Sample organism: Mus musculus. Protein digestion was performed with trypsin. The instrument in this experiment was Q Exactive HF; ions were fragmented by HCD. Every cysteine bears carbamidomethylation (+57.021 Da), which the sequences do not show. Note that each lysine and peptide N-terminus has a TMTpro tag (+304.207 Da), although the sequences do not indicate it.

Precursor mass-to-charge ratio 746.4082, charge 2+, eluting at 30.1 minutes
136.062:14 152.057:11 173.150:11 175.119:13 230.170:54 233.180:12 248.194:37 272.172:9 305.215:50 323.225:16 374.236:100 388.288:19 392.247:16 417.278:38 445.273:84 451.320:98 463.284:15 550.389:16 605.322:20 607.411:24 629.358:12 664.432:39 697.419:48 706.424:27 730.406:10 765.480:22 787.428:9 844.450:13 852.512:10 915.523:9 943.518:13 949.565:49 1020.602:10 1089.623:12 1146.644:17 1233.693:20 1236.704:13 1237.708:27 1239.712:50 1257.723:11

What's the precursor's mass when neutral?
1490.802 Da; that is (m/z − 1.00728) times 2.

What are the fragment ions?
y1 (451.32), y2 (550.39), y3 (607.41), y4 (664.43), y5 (765.48), y6 (852.51), y7 (949.57), y8 (1020.60), y5-H2O 2+ (374.24), b2-H3PO4 (445.27), b4-H3PO4 (629.36), b5-H3PO4 (730.41), b6-H3PO4 (787.43), b7-H3PO4 (844.45), b8-H3PO4 (943.52), p-H3PO4 2+ (697.42), cleaved tag (305.22)

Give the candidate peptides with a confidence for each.
1. S[+79.9663]APSTGGVK (0.98)